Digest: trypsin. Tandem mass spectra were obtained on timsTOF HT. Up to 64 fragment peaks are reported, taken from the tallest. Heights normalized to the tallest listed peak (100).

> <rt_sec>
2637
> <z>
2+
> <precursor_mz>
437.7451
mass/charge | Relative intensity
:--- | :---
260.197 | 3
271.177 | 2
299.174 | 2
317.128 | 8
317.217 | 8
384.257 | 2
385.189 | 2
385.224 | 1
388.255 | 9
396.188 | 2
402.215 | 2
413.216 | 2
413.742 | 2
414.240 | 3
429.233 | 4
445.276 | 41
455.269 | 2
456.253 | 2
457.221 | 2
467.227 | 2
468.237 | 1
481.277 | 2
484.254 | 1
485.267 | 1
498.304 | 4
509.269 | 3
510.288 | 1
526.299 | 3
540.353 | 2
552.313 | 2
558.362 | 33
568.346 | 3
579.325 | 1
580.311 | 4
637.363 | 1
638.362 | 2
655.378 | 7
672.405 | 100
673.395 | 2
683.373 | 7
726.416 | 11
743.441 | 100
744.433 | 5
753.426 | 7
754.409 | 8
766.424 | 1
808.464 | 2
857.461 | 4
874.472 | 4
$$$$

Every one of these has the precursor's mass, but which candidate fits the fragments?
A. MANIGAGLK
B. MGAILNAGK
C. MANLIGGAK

Select A (MANIGAGLK).

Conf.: 99%
Fragment assignments: 260.197 y2 +LK, 317.217 y3 +G, 388.255 y4 +A, 445.276 y5 +G, 558.362 y6 +I, 672.405 y7 +N, 743.441 y8 +A, 317.128 b3 +MAN, 655.378 y7-NH3, 726.416 y8-NH3, 429.233 p-NH3(2+), 299.174 int(ANI)